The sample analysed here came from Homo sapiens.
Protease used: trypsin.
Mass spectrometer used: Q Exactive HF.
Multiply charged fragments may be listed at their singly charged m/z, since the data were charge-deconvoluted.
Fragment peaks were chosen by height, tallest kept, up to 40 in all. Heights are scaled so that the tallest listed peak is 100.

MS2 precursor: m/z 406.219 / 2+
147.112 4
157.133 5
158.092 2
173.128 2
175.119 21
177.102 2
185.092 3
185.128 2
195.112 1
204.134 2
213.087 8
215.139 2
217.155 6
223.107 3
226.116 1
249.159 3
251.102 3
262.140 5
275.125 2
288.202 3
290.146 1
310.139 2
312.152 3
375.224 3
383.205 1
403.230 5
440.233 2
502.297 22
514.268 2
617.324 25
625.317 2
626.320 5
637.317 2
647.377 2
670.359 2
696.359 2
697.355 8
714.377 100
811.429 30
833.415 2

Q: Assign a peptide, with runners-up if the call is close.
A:
1. PPDVLDR 99%

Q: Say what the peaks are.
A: 158.092 (y1-NH3); 175.119 (y1); 177.102 (b2-H2O); 185.092 (int(PD-CO)); 195.112 (b2); 213.087 (int(PD)); 290.146 (y2); 310.139 (b3); 403.230 (y3); 502.297 (y4); 617.324 (y5); 637.317 (b6); 697.355 (y6-NH3); 714.377 (y6); 811.429 (precursor)

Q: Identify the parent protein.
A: Interleukin enhancer-binding factor 3 (ILF3, Q12906), residues 194 to 200 (other genes whose proteins hold it: 1).

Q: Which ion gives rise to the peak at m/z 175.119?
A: The peak at m/z 175.119 comes from y1, that is, the last residue (R), charge 1+.

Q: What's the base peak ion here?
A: The peak at m/z 714.377 is assigned to y6, which represents the last 6 residues (PDVLDR), charge 1+.